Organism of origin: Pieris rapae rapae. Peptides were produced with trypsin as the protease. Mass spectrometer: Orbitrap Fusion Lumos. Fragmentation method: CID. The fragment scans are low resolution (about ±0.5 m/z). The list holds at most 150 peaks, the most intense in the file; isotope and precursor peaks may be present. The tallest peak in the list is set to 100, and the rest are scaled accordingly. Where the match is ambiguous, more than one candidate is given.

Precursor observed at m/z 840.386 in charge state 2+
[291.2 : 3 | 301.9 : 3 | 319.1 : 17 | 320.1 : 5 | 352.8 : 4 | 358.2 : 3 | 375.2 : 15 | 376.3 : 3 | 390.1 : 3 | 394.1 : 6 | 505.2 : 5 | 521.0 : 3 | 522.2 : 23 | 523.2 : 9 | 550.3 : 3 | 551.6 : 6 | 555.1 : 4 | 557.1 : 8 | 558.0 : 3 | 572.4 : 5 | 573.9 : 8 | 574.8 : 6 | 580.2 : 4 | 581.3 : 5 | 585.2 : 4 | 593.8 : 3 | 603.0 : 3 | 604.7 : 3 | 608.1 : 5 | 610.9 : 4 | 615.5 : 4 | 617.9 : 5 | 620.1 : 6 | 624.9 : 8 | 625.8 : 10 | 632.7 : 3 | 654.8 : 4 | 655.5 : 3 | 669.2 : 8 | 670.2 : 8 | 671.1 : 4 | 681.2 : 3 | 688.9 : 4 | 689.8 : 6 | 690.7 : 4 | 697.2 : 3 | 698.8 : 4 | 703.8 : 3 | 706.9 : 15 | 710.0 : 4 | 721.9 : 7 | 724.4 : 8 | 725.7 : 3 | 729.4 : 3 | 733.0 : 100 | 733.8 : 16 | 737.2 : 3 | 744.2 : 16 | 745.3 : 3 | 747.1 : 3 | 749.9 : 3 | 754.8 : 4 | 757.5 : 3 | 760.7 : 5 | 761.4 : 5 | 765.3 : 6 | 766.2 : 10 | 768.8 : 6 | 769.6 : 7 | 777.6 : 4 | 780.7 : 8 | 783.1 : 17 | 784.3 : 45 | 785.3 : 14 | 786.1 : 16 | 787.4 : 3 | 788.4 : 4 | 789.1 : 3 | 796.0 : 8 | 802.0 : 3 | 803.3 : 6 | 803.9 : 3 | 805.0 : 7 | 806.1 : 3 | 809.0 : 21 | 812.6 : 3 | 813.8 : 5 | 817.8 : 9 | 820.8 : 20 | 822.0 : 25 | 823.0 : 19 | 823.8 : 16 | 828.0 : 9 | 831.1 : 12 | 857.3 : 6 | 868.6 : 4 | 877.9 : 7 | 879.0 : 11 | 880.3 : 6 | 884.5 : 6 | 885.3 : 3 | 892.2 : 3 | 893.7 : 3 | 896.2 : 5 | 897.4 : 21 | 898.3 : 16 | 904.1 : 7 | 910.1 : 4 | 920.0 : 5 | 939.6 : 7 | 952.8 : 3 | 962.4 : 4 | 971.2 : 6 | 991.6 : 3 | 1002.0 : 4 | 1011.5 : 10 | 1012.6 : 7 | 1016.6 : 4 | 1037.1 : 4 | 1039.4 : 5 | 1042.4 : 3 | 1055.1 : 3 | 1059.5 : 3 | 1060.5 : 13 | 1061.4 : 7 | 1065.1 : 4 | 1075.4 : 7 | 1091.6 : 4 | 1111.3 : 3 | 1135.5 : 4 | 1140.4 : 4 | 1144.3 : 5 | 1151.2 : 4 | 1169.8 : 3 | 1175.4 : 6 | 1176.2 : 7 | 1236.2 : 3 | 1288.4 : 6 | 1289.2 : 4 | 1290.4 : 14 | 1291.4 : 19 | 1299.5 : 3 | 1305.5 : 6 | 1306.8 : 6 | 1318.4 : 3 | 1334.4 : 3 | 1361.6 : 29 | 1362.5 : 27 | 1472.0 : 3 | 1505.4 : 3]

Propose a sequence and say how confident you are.
NGFADDYIDFFSLR (confidence 0.99)

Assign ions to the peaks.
{"319.1": "b3", "358.2": "y3-NH3", "375.2": "y3", "376.3": "y3+i", "390.1": "b4", "522.2": "y4", "523.2": "y4+i", "620.1": "b6", "669.2": "y5", "766.2": "b7-NH3", "783.1": "b7", "784.3": "y6", "785.3": "y6+i", "897.4": "y7", "898.3": "y7+i", "1011.5": "b9", "1012.6": "b9+i", "1042.4": "y8-H2O", "1060.5": "y8", "1061.4": "y8+i", "1140.4": "b10-H2O", "1175.4": "y9", "1290.4": "y10", "1305.5": "b11", "1361.6": "y11", "1362.5": "y11+i"}

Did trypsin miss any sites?
It has none.